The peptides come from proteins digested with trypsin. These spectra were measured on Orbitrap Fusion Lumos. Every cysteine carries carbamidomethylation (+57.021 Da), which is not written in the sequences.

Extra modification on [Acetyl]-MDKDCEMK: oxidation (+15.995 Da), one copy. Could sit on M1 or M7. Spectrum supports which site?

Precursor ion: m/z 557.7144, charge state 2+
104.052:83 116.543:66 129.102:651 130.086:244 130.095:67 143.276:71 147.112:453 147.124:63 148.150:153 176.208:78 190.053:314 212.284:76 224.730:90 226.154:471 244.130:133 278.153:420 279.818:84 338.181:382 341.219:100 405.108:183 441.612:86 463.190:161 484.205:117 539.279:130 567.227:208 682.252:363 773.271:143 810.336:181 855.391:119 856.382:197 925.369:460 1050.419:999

A fit to y2 at 278.153, y5 at 682.252 and y7 at 925.369 is obtained with M1 and not with M7. Localized to M1: [Acetyl]-M[Oxidation]DKDCEMK.

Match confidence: confident
Fragment ions: 104.052: M immonium, 129.102: y1-H2O, 130.086: y1-NH3, 147.112: y1, 190.053: b1, 278.153: y2, 405.108: DCE internal, 463.190: y7 2+, 484.205: b4-CH4SO, 567.227: y4, 682.252: y5, 773.271: b6-CH4SO, 925.369: y7